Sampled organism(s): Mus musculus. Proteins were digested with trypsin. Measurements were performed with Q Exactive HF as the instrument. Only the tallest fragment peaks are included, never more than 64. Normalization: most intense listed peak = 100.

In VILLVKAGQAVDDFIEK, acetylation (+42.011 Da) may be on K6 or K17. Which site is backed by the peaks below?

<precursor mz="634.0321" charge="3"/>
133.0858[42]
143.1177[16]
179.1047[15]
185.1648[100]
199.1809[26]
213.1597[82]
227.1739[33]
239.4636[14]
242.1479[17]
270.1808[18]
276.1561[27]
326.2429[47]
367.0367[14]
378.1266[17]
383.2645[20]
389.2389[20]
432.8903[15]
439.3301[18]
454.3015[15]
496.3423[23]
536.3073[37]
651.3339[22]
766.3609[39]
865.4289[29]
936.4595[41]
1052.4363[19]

The ions y4+ at 536.3073, y6+ at 766.3609 and y8+ at 936.4595 fit K6 and not K17. It is on K6, making the peptide VILLVK[Acetyl]AGQAVDDFIEK.

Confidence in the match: 99%
Peak labels:
y2+ 276.1561
y3+ 389.2389
y4+ 536.3073
y5+ 651.3339
y6+ 766.3609
y7+ 865.4289
y8+ 936.4595
b2+ 213.1597
b3+ 326.2429
b4+ 439.3301
a2+ 185.1648
int(IL-CO) 199.1809
int(IL) 227.1739
int(K[Acetyl]A) 242.1479
int(VK[Acetyl]) 270.1808
int(DDF) 378.1266
int(LVK[Acetyl]) 383.2645
int(LVK[Acetyl]A) 454.3015
Imm-K(ac) 143.1177